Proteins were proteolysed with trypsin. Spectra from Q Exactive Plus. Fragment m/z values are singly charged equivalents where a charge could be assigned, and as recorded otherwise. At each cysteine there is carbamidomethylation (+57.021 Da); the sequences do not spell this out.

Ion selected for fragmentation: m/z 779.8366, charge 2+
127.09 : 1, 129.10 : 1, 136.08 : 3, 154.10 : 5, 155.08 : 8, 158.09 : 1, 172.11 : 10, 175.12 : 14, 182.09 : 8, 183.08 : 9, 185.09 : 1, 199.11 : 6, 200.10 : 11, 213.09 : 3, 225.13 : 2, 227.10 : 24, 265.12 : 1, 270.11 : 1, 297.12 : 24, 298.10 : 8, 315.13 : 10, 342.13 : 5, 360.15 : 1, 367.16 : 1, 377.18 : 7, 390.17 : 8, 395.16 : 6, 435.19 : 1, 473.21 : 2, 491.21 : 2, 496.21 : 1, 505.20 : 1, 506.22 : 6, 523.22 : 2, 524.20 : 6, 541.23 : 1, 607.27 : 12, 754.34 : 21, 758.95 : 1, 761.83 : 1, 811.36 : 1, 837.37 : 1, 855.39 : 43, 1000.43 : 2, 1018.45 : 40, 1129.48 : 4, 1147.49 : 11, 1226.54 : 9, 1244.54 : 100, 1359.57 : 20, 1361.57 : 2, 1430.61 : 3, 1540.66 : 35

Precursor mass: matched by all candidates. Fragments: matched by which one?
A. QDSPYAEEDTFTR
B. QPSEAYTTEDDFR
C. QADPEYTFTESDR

Choice C, QADPEYTFTESDR. b and y ions matched in the spectrum: 2 for A, 2 for B and 14 for C.

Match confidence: very strong
Peak annotations:
y_1+	175.12
y_3+	377.18
y_4+	506.22
y_5+	607.27
y_6+	754.34
y_7+	855.39
y_8+	1018.45
y_9+	1147.49
y_10+	1244.54
y_11+	1359.57
y_12+	1430.61
b_2+	200.10
b_3+	315.13
b_5+	541.23
y_1-NH3+	158.09
y_3-NH3+	360.15
y_7-H2O+	837.37
y_8-H2O+	1000.43
y_9-H2O+	1129.48
y_10-H2O+	1226.54
b_2-H2O+	182.09
b_2-NH3+	183.08
b_3-H2O+	297.12
b_3-NH3+	298.10
b_4-NH3+	395.16
b_5-H2O+	523.22
b_5-NH3+	524.20
a_2+	172.11
internal DP-CO	185.09
internal PE-CO	199.11
internal DP	213.09
internal PE	227.10
internal YT	265.12
internal DPE	342.13
internal PEY	390.17
internal PEYT	491.21
imm. Y	136.08